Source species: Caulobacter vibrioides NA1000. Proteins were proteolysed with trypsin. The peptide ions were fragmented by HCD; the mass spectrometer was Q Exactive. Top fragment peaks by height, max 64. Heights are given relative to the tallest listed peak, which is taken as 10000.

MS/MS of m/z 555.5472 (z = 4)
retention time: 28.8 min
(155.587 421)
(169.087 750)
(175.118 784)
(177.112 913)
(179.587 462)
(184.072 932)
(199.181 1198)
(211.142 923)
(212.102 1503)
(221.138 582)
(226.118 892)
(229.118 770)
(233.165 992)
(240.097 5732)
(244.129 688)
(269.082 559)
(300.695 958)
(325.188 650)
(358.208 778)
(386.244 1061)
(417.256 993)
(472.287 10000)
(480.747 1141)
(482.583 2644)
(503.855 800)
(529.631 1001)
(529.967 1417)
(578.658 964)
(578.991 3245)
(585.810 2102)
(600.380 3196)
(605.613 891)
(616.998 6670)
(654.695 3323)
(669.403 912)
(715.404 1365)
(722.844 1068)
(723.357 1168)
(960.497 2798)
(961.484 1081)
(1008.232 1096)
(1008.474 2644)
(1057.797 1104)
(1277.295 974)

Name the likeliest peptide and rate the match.
EQLDFLRFPLGGMDKPTVR - 0.99

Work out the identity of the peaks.
  175.118 y1
  472.287 y4
  600.380 y5
  300.695 y5^2
  715.404 y6
  358.208 y6^2
  960.497 y9
  480.747 y9^2
  585.810 y11^2
  529.631 y14^3
  578.658 y15^3
  616.998 y16^3
  654.695 y17^3
  240.097 b2-H2O
  211.142 internal-PL
  229.118 internal-LD
  244.129 internal-DK
  325.188 internal-PLGG
  529.967 y14^3+i